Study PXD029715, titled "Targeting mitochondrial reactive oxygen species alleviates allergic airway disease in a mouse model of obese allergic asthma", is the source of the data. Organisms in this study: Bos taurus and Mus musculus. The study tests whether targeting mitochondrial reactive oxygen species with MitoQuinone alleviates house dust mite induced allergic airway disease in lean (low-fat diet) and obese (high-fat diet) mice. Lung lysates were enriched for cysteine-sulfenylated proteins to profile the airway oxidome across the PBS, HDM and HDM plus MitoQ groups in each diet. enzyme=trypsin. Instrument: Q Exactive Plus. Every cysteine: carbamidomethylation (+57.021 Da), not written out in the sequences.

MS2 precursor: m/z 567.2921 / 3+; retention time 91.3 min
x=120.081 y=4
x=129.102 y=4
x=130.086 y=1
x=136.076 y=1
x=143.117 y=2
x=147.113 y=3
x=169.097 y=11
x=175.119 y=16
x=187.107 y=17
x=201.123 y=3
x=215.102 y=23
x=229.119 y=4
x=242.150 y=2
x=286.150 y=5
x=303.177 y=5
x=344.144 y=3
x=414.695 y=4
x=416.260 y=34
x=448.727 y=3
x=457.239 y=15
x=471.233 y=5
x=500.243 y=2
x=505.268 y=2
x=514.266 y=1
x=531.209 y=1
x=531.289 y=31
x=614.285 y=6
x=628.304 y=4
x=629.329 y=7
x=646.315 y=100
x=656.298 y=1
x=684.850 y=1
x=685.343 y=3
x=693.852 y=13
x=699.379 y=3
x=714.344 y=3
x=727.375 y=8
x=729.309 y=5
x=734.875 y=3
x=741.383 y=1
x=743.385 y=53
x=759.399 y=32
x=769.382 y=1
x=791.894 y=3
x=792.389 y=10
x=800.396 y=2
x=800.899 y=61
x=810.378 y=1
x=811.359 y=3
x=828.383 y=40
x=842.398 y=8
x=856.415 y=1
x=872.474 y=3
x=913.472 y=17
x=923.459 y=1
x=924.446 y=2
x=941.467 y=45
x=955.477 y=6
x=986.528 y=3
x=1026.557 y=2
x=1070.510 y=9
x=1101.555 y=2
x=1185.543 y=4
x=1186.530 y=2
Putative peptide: VDVERDNLLDDLQR
P(correct): 50%
Not ruled out: VDVERDNLIDDLQR, probability 50%
Observed mass: 1698.854 Da
Peak identities (best match):
m/z 175.119: y1+
m/z 187.107: a2+
m/z 201.123: internal-VE-CO
m/z 215.102: b2+
m/z 229.119: internal-VE
m/z 242.150: internal-LQ
m/z 286.150: y2-NH3+
m/z 303.177: y2+
m/z 344.144: internal-DVE
m/z 414.695: b7++
m/z 416.260: y3+
m/z 471.233: b8++
m/z 500.243: internal-DVER
m/z 514.266: y4-NH3+
m/z 531.289: y4+
m/z 628.304: y5-H2O+
m/z 629.329: y10++
m/z 646.315: y5+
m/z 684.850: y11-H2O++
m/z 685.343: y11-NH3++
m/z 693.852: y11++
m/z 714.344: b6+
m/z 734.875: y12-NH3++
m/z 741.383: y6-H2O+
m/z 743.385: y12++
m/z 759.399: y6+
m/z 791.894: y13-H2O++
m/z 792.389: y13-NH3++
m/z 800.899: y13++
m/z 810.378: b7-H2O+
m/z 811.359: b7-NH3+
m/z 828.383: b7+
m/z 913.472: a8+
m/z 923.459: b8-H2O+
m/z 924.446: b8-NH3+
m/z 941.467: b8+
m/z 986.528: y8+
m/z 1101.555: y9+